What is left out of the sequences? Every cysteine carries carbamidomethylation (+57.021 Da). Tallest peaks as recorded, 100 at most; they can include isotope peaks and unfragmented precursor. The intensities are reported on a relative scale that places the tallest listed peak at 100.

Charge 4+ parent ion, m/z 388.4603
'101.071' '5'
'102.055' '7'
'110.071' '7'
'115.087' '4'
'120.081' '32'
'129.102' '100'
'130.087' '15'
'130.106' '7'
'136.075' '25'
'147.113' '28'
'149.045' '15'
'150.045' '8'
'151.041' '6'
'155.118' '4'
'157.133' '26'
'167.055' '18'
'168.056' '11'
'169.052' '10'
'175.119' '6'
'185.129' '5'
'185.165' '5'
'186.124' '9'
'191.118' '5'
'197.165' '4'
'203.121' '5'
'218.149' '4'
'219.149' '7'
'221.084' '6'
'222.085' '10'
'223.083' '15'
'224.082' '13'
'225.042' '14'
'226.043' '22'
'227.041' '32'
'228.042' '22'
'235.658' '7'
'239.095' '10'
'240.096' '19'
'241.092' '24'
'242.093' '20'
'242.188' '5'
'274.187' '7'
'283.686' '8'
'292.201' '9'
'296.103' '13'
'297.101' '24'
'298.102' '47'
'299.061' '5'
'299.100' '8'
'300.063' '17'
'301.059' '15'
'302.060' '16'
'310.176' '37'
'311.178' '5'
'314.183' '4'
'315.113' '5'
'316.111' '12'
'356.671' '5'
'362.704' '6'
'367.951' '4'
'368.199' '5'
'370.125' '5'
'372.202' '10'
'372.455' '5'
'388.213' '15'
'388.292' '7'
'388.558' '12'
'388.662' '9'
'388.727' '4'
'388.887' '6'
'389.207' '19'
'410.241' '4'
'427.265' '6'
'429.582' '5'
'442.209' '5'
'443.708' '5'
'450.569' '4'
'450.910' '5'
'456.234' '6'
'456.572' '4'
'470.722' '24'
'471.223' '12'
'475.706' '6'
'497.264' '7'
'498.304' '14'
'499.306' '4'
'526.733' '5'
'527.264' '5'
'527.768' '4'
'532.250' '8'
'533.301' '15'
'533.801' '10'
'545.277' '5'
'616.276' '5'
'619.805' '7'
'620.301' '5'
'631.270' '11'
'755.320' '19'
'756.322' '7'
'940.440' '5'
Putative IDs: {"AIKNALGKDQSDYK": "confident"}
Modifications: none
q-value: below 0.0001
Observed mass: 1549.812 Da
Residues the ladder does not order: A1-I2, D9-D12
Fragment assignments: 147.113: y1; 310.176: y2; 755.320: y6; 442.209: y7++; 940.440: y8; 470.722: y8++; 527.264: y9++; 619.805: y11++; 456.234: y12+++; 185.129: b2; 427.265: b4; 498.304: b5; 129.102: y1-H2O; 130.087: y1-NH3; 410.241: b4-NH3; 157.133: a2; 314.183: internal-KNA; 101.071: immonium Q; 136.075: immonium Y; 130.106: y1-H2O 13C; 311.178: y2 13C; 456.572: y12+++ 13C; 471.223: y8++ 13C; 499.306: b5 13C; 527.768: y9++ 13C; 620.301: y11++ 13C; 756.322: y6 13C

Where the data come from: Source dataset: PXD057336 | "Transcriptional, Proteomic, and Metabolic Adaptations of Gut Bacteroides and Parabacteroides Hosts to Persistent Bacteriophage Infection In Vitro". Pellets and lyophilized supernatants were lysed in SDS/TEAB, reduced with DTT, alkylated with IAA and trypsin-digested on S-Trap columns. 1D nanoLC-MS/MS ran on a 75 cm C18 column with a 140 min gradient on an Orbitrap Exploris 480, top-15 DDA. Cleaved with trypsin. Fragment spectra were generated by HCD and measured on Orbitrap Exploris 480.